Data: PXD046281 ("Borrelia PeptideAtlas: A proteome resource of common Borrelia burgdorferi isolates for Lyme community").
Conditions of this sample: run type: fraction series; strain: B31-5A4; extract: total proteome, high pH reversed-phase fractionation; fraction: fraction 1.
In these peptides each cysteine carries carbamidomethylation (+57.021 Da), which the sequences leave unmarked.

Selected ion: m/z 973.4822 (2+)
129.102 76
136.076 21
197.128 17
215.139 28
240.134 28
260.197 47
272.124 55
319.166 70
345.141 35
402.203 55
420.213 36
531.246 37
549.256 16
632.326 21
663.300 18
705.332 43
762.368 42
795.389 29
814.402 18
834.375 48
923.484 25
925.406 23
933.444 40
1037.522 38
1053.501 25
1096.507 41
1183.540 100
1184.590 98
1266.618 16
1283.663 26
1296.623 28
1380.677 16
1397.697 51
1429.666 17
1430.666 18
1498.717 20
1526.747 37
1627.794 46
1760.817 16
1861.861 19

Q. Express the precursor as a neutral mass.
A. 1944.950 Da, found by subtracting 1.00728 from the m/z and multiplying the difference by 2.

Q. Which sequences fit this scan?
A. (ac)-YLTENVFNKYDQEKL [99%]

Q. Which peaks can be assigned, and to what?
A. 1184.590 y9 | 319.166 b2 | 402.203 b3-18 | 1397.697 y11 | 260.197 y2 | 1627.794 y13 | 762.368 b6 | 1037.522 y8 | 531.246 b4-18 | 1526.747 y12 | 420.213 b3 | 345.141 int TEN | 795.389 y6 | 215.139 int LT | 1296.623 b10-18 | 1283.663 y10 | 923.484 y7 | 632.326 y5 | 136.076 immonium Y | 663.300 b5 | 814.402 y13^2+ | 1430.666 b11 iso1 | 197.128 int LT-18 | 1429.666 b11 | 1380.677 y11-17 | 549.256 b4